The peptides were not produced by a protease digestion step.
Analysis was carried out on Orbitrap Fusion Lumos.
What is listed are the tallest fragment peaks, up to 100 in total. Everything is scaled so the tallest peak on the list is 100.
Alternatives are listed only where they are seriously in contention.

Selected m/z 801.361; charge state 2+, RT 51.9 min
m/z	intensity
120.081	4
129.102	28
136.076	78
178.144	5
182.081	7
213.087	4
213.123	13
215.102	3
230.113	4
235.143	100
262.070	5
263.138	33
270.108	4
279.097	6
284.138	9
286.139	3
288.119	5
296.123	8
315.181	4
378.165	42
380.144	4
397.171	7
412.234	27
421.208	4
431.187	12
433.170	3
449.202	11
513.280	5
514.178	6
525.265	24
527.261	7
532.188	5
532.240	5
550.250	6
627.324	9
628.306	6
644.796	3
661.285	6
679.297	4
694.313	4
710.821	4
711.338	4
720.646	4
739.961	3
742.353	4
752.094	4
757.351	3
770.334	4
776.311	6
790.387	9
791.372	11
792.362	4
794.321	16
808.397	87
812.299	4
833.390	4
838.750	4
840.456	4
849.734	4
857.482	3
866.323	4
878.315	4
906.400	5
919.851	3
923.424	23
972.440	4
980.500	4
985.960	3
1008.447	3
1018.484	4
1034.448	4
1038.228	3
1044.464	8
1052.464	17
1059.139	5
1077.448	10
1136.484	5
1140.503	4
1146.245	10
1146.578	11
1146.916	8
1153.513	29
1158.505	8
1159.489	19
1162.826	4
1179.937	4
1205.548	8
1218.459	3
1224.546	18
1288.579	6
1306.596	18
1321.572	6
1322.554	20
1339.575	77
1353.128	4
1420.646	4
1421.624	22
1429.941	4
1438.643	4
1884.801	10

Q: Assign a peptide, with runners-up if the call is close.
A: YVDATEDPWKTNY
How sure: 0.99
Other possibilities: n/a

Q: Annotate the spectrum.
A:
  235.143 a2
  808.397 y6
  136.076 immonium Y
  1339.575 y11
  378.165 b3
  263.138 b2
  1153.513 y9
  412.234 internal-PWK
  525.265 y4
  923.424 y7
  1421.624 y12-17
  1322.554 y11-17
  1306.596 b11
  1224.546 y10
  1052.464 y8
  794.321 b7
  431.187 b4-18
  791.372 y6-17
  449.202 b4
  1077.448 b9
  284.138 internal-PW
  790.387 y6-18
  627.324 internal-PWKTN
  296.123 y2
  1205.548 b10
  527.261 internal-DPWK
  182.081 y1
  397.171 y3
  550.250 b5
  279.097 y2-17
  1288.579 b11-18
  776.311 b7-18
  1321.572 y11-18
  661.285 b6-18
  513.280 internal-PWKT
  288.119 internal-DAT
  906.400 y7-17
  1136.484 y9-17
  532.240 b5-18
  694.313 y5-17
  1034.448 y8-18
  213.087 internal-DP
  421.208 a4
  270.108 internal-DAT-18
  711.338 y5
  1420.646 b12
  315.181 internal-WK
  1438.643 y12
  380.144 y3-17
  679.297 b6
  710.821 b12^2
  215.102 internal-VD
  644.796 b11-18^2
  286.139 internal-VDA

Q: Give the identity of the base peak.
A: At m/z 235.143: a2, corresponding to the first 2 residues (YV), charge 1+, minus CO.

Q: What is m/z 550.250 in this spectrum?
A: The ion b5 accounts for m/z 550.250: the first 5 residues (YVDAT), charge 1+.

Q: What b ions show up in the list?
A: b2, b3, b4, b5, b6, b7, b9, b10, b11 and b12.